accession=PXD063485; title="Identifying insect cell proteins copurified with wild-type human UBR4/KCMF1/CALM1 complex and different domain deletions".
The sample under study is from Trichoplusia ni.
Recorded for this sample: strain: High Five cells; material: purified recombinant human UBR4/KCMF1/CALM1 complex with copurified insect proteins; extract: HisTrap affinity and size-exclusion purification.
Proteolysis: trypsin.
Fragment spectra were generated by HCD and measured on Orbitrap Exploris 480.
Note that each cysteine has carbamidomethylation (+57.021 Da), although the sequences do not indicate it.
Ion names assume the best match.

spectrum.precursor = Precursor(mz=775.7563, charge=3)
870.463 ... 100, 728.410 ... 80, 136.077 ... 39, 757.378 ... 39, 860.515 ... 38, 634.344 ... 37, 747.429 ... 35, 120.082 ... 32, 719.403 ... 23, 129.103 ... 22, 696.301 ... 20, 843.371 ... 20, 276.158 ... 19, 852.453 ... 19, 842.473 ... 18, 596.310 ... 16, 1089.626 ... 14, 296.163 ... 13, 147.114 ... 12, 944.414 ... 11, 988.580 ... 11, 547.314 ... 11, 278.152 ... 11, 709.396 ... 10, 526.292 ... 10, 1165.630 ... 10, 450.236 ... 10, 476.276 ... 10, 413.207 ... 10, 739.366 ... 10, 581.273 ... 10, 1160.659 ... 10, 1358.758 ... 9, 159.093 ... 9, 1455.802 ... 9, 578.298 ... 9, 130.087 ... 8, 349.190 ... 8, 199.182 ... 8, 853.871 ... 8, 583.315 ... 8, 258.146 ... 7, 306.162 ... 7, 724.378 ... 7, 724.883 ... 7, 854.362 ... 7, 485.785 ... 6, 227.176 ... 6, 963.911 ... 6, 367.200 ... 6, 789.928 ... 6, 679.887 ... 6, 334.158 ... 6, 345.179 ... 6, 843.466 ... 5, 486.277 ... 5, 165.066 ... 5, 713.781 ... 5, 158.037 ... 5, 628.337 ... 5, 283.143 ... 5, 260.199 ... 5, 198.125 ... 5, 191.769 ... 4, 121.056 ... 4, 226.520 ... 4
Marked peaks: y1 +K = 147.114 | y2 +E = 276.158 | y4 +SI = 476.276 | y5 +A = 547.314 | y6 +S = 634.344 | y7 +L = 747.429 | y8 +L = 860.515 | y9 +Q = 988.580 | y10 +T = 1089.626 | y11 +A = 1160.659 | y13 +PT = 1358.758 | y13++ = 679.887 | y14 +P = 1455.802 | y14++ = 728.410 | b3 +KSE = 345.179 | b6 +PSV = 628.337 | b7 +E = 757.378 | b8 +I = 870.463 | b11 +PPT = 1165.630 | b11++ = 583.315 | b15++ = 789.928 | y1-H2O = 129.103 | y1-NH3 = 130.087 | y2-H2O = 258.146 | y9-H2O++ = 485.785 | y9-NH3++ = 486.277 | y14-H2O++ = 719.403 | b2-H2O = 198.125 | b6-NH3++ = 306.162 | b7-H2O = 739.366 | b8-H2O = 852.453 | b14-H2O++ = 724.378 | a8 = 842.473 | internal LL-CO = 199.182 | internal LL = 227.176 | internal PPT-H2O = 278.152 | internal PPT = 296.163 | internal PPTA = 367.200 | internal EPSV = 413.207 | internal PSVEI = 526.292 | internal PPTATQ = 596.310 | b14-H2O++ isotope = 724.883
Best hit: KSEPSVEIPPTATQLLSASIEK, probability 99%
Formula: C102H173N25O36 | Calculated monoisotopic mass: 2324.2475 Da | Precursor mass error: -0.2 ppm | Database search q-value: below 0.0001 | Protein: Eukaryotic translation initiation factor 4 gamma 3 isoform X1 (LOC113495640, A0A7E5VPR5) | Position in protein: 671-692 | Protein's organism: Trichoplusia ni | Observed mass: 2324.247 Da